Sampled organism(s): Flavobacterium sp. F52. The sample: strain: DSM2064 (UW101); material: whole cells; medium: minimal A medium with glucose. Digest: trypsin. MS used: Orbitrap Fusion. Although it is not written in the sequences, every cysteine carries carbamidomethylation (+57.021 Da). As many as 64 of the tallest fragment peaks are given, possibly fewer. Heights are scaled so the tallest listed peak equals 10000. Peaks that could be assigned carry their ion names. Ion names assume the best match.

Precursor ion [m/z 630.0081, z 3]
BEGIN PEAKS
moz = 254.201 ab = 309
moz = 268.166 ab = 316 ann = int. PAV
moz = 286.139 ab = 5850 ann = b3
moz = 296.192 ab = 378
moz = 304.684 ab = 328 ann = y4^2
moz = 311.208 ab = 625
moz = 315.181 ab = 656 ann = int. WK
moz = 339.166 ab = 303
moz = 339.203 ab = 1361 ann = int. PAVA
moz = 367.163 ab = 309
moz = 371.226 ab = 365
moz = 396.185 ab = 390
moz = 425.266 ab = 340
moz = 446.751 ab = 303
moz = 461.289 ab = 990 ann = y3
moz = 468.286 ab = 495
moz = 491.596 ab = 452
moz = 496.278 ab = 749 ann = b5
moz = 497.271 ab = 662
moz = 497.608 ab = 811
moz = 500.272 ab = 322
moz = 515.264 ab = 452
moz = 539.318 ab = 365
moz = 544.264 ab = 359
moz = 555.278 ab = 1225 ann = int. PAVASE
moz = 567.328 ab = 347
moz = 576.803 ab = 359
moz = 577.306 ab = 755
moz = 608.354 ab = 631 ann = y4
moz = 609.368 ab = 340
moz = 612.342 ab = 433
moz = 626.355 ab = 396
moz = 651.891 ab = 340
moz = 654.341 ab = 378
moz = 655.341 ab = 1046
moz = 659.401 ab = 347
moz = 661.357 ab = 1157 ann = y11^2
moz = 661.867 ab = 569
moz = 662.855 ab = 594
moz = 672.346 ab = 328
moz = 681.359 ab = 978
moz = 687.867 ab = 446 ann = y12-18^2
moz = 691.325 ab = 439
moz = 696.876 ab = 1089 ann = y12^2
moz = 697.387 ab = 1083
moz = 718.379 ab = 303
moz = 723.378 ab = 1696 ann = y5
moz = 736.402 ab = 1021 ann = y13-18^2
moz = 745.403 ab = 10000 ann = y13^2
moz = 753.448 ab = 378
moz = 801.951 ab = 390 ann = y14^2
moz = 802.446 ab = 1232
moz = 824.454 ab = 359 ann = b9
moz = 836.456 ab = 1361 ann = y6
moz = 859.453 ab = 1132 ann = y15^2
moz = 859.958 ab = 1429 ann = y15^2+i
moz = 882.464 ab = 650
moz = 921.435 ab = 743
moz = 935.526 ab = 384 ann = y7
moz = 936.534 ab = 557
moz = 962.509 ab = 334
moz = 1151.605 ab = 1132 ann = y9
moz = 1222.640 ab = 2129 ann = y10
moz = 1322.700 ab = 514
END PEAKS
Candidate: GLDLPAVASEVLDFWKK
Estimated confidence: very high, 99%
Runners-up: n/a
Calculated mass: 1887.0142 Da | Error: -6.2 ppm | Cleavages seen: 13 of 16 | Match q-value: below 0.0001 | Observed mass: 1887.002 Da | Order not shown by the fragments: G1-L2, W15-K17